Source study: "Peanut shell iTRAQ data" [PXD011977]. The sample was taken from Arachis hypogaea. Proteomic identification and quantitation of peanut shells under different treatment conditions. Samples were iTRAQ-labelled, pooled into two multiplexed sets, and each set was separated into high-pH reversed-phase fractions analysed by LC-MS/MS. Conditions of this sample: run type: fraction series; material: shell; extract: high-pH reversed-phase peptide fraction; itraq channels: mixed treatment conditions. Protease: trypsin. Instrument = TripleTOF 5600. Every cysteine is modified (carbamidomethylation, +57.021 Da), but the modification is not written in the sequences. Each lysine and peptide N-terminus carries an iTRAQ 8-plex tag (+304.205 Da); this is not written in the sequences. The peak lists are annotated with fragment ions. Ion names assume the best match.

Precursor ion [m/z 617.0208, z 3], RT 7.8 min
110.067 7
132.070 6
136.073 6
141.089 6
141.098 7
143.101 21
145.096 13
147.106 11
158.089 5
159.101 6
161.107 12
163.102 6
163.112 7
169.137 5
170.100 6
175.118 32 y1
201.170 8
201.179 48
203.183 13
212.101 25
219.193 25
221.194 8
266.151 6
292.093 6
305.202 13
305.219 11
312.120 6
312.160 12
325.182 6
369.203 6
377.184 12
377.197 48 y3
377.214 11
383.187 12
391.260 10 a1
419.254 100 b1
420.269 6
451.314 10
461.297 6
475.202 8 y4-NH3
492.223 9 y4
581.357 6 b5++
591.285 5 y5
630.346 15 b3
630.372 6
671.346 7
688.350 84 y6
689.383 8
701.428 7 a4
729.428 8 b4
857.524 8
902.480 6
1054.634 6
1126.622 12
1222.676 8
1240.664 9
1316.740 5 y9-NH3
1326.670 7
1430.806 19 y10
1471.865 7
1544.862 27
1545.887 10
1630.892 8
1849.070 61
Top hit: NPNVKPVDAMR, very strong
Formula: C66[13C]14H137N23[15N]2O22S
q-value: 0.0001
Precursor neutral mass: 1848.041 Da